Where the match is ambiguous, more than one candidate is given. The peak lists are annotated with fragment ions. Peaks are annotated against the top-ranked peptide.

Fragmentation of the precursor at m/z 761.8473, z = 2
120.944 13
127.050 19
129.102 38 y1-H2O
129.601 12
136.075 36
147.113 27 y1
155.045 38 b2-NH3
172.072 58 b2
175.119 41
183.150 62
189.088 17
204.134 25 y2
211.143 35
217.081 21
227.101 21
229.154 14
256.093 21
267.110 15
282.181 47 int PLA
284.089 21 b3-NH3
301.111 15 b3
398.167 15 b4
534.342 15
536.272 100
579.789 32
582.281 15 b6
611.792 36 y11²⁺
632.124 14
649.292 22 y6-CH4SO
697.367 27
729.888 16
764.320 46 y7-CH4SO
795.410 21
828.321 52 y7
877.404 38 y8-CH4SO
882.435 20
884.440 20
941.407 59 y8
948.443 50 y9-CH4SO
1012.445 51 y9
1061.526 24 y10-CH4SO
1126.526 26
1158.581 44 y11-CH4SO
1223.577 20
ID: GNEPLALDM[Oxidation]NTM[Oxidation]GK 99%
Monoisotopic mass: 1521.6803 Da
Explained intensity: 53%
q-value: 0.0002
Observed mass: 1521.680 Da

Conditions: Sample species: Arabidopsis thaliana. The study examines how Rubisco large subunit (RbcL) in Arabidopsis is processed at its N-terminus by chloroplast aminopeptidases (MetAP1C, AMPP2) and the acetyltransferase GNAT7. It asks how disrupting this pathway affects Rubisco assembly, stimulation and stability. This dataset is a quantitative proteome analysis related to AMPP2. Digestion: trypsin. The spectra come from Orbitrap Exploris 480, and fragmentation was by HCD.